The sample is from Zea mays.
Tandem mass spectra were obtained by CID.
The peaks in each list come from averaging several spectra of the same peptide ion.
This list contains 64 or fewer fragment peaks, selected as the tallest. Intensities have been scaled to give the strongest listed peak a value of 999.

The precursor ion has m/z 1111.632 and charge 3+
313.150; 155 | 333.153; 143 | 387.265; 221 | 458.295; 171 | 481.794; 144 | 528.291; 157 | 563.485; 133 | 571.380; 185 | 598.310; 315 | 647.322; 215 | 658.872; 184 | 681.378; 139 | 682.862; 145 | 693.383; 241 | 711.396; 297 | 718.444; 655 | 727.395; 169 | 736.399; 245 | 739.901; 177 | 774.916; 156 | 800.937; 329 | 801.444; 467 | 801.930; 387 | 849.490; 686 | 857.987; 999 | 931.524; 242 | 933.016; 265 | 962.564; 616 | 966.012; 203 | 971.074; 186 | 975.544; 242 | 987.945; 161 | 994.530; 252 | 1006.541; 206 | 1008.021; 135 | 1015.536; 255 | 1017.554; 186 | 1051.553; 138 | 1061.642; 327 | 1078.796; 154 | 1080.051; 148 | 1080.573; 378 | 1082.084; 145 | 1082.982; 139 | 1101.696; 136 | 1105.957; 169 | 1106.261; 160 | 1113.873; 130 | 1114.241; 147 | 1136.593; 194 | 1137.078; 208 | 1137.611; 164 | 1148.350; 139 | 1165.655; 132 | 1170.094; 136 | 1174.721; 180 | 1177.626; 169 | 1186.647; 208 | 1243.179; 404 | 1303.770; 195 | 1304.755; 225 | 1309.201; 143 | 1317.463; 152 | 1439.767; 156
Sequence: LAADAGVLPGHVVALSFPNTVELVIMFLAVIR - 90%
Modifications: none; Calculated monoisotopic mass: 3331.8730 Da; Residues whose order the peaks leave open: L1-V7, P9-S16, P18-T20, V30-R32
Fragment assignments:
* 313.150 = int(PNT)
* 387.265 = y3
* 458.295 = y4
* 481.794 = y8 2+
* 571.380 = y5
* 598.310 = b7
* 693.383 = b8-H2O
* 711.396 = b8
* 718.444 = y6
* 727.395 = b16-H2O 2+
* 736.399 = b16 2+
* 800.937 = b17-H2O 2+
* 801.444 = b17-H2O 2+ iso1
* 849.490 = y7
* 857.987 = y15 2+
* 931.524 = y16 2+
* 962.564 = y8
* 966.012 = b20 2+
* 1006.541 = b21-H2O 2+
* 1015.536 = b21 2+
* 1061.642 = y9
* 1080.051 = b22 2+
* 1105.957 = p-NH3 3+
* 1136.593 = b23 2+
* 1137.078 = b23 2+ iso1
* 1174.721 = y10
* 1177.626 = b24-NH3 2+
* 1303.770 = y11
* 1304.755 = y11 iso1